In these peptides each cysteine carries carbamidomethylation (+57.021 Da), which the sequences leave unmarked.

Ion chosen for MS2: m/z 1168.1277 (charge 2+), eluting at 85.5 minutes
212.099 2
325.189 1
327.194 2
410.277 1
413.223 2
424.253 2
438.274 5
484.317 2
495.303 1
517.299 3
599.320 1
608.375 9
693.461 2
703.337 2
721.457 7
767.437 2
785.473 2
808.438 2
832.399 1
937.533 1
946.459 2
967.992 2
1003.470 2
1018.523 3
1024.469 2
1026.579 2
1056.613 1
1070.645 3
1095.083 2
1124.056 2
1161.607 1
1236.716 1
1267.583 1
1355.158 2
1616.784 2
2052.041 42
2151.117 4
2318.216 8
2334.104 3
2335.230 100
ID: IAVPNILSFLTYGNWEQEIK
Assignment confidence: 90%
Not ruled out: n/a
Modifications: none; Intensity explained: 74%; Measured neutral mass: 2334.241 Da
Annotation: 2335.230 (p), 2052.041 (y17), 608.375 (b6), 721.457 (b7), 2151.117 (y18), 517.299 (y4), 1003.470 (y8), 424.253 (internal VPNI), 946.459 (y7), 693.461 (a7), 1267.583 (y10), 937.533 (b9-H2O)

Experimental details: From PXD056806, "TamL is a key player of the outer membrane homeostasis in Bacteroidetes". The sample was taken from Flavobacterium johnsoniae. Recorded for this sample: medium: CYE medium. Protease used: trypsin. Data were collected on timsTOF Pro.